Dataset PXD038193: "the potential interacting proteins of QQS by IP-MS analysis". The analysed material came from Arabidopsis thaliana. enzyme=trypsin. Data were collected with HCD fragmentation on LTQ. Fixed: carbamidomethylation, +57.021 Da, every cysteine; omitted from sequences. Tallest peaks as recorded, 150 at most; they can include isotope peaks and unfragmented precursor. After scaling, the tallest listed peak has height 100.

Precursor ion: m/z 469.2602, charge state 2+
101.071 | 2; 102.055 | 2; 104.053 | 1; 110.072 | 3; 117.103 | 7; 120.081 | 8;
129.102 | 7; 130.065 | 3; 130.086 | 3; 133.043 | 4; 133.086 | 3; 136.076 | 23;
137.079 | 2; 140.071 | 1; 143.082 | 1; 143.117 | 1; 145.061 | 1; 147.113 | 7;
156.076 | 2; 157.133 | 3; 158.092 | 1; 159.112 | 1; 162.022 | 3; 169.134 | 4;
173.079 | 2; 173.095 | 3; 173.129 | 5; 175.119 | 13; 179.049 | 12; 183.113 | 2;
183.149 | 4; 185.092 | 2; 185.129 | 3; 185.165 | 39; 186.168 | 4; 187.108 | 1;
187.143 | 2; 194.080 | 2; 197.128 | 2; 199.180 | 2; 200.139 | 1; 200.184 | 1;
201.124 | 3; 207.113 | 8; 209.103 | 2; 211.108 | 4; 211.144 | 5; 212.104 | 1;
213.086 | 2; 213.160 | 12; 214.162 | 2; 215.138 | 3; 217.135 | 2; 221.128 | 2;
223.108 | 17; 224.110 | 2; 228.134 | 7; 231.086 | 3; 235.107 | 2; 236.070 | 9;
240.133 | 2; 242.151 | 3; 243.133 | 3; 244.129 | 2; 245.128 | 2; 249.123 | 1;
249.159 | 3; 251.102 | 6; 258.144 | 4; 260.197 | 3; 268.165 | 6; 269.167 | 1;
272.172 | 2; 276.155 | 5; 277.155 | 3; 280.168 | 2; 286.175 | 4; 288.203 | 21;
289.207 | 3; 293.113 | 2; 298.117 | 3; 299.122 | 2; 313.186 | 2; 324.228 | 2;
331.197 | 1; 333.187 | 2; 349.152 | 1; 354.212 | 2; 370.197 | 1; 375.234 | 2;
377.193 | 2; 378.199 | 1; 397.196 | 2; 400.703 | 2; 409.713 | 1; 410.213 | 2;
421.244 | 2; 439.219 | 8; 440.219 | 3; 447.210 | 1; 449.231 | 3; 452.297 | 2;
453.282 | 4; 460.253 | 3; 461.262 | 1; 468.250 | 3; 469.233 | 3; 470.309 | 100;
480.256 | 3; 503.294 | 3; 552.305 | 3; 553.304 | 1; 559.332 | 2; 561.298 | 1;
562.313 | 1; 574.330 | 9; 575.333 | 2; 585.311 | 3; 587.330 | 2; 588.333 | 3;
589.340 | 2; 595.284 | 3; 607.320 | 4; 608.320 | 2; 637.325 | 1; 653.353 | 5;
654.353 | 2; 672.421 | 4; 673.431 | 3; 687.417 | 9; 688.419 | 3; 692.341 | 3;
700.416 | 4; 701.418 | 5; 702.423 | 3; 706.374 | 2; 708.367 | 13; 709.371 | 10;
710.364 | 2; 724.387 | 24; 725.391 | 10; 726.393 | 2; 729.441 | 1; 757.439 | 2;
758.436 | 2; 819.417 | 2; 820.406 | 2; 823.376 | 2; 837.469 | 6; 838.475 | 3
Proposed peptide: SYLAQVTR
P(correct): 0.75
Observed mass: 936.506 Da
Peak labels: 136.08 Y immonium, 223.11 a2, 175.12 y1, 687.42 y6, 574.33 y5, 251.10 b2, 503.29 y4, 688.42 y6 isotope, 460.25 p-H2O++, 101.07 Q immonium, 137.08 Y immonium isotope, 375.23 y3, 224.11 a2 isotope, 575.33 y5 isotope, 158.09 y1-NH3